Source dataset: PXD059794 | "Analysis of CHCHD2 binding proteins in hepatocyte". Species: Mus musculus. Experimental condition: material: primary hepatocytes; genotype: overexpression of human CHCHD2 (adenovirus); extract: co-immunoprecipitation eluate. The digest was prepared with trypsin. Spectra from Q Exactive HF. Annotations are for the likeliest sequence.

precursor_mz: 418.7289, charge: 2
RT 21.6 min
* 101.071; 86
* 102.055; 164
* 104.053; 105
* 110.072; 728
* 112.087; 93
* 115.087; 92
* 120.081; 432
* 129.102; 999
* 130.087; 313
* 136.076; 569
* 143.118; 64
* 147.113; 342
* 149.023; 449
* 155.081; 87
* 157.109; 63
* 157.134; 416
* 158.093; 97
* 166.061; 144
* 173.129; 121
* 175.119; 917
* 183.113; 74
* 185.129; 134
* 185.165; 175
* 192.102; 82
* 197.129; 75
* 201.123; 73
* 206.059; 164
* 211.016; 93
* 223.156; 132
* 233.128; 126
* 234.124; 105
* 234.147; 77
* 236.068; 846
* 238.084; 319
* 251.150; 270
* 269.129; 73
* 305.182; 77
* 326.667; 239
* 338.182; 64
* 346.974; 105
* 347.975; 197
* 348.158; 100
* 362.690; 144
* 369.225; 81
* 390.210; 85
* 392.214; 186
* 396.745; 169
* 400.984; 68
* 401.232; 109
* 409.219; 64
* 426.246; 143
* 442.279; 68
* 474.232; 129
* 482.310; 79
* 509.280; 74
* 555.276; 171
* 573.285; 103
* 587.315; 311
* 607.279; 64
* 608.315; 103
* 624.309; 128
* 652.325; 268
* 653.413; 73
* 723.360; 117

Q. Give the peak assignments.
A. 147.113 is y1 | 234.147 is y2 | 305.182 is y3 | 392.214 is y4 | 555.276 is y5 | 652.325 is y6 | 326.667 is y6 2+ | 723.360 is y7 | 185.129 is b2 | 129.102 is y1-H2O | 130.087 is y1-NH3 | 157.134 is a2 | 348.158 is internal-PYS | 136.076 is imm(Y)

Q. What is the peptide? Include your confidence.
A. IAPYSASK
Estimated confidence: firm, 99%